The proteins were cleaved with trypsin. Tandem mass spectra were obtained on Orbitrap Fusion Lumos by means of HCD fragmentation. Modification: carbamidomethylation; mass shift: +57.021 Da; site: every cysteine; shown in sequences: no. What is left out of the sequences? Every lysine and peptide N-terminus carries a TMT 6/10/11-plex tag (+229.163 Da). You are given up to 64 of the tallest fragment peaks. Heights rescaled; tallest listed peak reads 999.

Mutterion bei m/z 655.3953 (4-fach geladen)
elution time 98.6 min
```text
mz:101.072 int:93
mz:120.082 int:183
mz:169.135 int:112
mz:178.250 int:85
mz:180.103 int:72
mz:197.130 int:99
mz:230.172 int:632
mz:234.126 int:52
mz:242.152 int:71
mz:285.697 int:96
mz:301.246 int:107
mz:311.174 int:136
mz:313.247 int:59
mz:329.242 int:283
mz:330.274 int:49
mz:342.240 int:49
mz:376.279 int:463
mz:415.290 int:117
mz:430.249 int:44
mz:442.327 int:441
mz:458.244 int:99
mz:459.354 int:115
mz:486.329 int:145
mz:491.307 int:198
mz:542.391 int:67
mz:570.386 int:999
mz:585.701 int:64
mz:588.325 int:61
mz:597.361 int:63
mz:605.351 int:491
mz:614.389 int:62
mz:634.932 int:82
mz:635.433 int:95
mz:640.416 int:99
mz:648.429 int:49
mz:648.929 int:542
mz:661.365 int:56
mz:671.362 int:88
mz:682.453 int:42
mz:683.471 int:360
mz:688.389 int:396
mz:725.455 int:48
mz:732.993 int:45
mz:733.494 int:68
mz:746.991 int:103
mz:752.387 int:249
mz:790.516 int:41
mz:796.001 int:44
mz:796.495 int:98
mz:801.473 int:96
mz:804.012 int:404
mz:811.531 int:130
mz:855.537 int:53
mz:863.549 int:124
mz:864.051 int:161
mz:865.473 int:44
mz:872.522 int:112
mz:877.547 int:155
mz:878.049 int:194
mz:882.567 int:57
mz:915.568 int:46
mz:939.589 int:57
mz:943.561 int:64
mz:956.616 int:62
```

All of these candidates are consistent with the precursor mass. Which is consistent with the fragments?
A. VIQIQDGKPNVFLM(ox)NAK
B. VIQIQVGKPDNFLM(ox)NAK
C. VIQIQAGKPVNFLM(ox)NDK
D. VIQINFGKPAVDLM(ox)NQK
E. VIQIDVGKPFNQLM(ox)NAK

C
Counting the matched b and y ions gives 6 for A, 6 for B, 16 for C, 5 for D and 5 for E.

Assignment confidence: firm, 99%
Assignments: y_1 = 376.279; y_2 = 491.307; y_3 = 605.351; y_4 = 752.387; y_5 = 865.473; b_1 = 329.242; b_2 = 442.327; b_3 = 570.386; b_4 = 683.471; b_5 = 811.531; b_6 = 882.567; b_7 = 939.589; b_8²⁺ = 648.929; b_10²⁺ = 746.991; b_11²⁺ = 804.012; b_12²⁺ = 877.547; y_3-NH3 = 588.325; y_4-CH4SO = 688.389; y_5-CH4SO = 801.473; b_8-NH3²⁺ = 640.416; a_1 = 301.246; a_3 = 542.391; int. PV-CO = 169.135; int. PV = 197.130; int. IQ = 242.152; int. PVN = 311.174; int. GK = 415.290; int. PVNF = 458.244; int. AGK = 486.329; int. QAGK = 614.389; Imm-Q = 101.072; Imm-F = 120.082; cleaved tag = 230.172; b_12²⁺ isotope = 878.049